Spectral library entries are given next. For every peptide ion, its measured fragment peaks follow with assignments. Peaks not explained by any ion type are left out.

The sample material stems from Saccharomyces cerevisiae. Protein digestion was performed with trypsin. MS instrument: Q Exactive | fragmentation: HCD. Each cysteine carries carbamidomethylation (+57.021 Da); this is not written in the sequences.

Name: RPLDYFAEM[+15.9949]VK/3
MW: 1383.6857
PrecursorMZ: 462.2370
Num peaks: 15
120.08 72 imm F
129.10 11 y1-H2O
130.09 7 y1-NH3
136.08 100 imm Y
147.11 11 y1
254.16 4 b2
393.22 4 y3
482.27 40 b4
504.25 3 y4-H2O
522.26 9 y4
529.30 15 y5-CH4SO
593.30 25 y5
645.34 32 b5
740.37 6 y6
792.40 6 b6
Confidence: near certain

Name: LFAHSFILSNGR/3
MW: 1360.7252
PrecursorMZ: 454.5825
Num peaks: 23
110.07 19 imm H
120.08 42 imm F
173.13 15 internal LS-CO
175.12 12 y1
201.12 9 internal LS
209.10 15 internal AH
233.17 18 a2
261.16 8 b2
346.18 16 y3
394.73 22 y7-H2O^2+
433.22 100 y4
443.20 7 internal FAHS
515.78 11 y9^2+
528.29 8 y5-H2O
546.30 70 y5
556.29 11 b5
659.39 11 y6
675.36 9 a6
685.35 13 b6-H2O
703.36 33 b6
806.45 9 y7
816.44 19 b7
893.48 20 y8
Confidence: near certain